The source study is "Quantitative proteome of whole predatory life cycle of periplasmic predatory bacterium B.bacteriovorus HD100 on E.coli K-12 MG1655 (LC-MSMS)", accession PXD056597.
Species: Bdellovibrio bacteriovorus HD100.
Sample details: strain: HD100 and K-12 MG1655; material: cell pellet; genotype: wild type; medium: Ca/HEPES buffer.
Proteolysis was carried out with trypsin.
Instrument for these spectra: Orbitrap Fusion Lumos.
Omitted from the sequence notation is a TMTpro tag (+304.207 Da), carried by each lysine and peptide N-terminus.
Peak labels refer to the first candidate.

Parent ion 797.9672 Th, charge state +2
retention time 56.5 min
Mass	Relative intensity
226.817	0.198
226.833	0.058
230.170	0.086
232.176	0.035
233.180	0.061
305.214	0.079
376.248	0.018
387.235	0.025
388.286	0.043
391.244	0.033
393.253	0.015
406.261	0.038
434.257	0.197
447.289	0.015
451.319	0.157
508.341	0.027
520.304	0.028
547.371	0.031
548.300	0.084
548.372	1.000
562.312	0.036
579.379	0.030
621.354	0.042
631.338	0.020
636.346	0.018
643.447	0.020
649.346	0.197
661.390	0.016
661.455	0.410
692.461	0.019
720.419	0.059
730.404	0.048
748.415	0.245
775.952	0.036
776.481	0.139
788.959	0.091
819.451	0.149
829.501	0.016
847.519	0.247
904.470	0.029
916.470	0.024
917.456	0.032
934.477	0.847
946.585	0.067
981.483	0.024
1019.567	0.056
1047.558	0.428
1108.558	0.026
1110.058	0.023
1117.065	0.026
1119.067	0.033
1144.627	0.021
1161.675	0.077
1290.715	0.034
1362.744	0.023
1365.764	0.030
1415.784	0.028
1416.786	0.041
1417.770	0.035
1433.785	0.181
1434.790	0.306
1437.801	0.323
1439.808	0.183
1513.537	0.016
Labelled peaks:
* 305.214 = intact tag
* 406.261 = a1
* 434.257 = b1
* 451.319 = y1
* 520.304 = a2
* 548.300 = b2
* 548.372 = y2
* 621.354 = a3
* 631.338 = b3-H2O
* 643.447 = y3-H2O
* 649.346 = b3
* 661.455 = y3
* 720.419 = a4
* 730.404 = b4-H2O
* 748.415 = b4
* 776.481 = y4
* 788.959 = prec-H2O++
* 819.451 = b5
* 829.501 = y5-H2O
* 847.519 = y5
* 916.470 = b6-H2O
* 917.456 = b6-NH3
* 934.477 = b6
* 946.585 = y6
* 1019.567 = a7
* 1047.558 = b7
* 1161.675 = y8
Best match: ENTVADLPK, 99%
Modified residues: only the fixed ones
Theoretical neutral mass: 1593.9223 Da
Share of listed intensity explained: 69%
Bond coverage: 8 of 8
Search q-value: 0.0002
Protein's organism: Bdellovibrio bacteriovorus
Precursor neutral mass: 1593.920 Da
Probably mixed in: AADVGADIAGK, charge 2, m/z 798.46; its peaks: b2 447.289, y2 508.341, b3 562.312, y3 579.379, y4 692.461, b7 904.470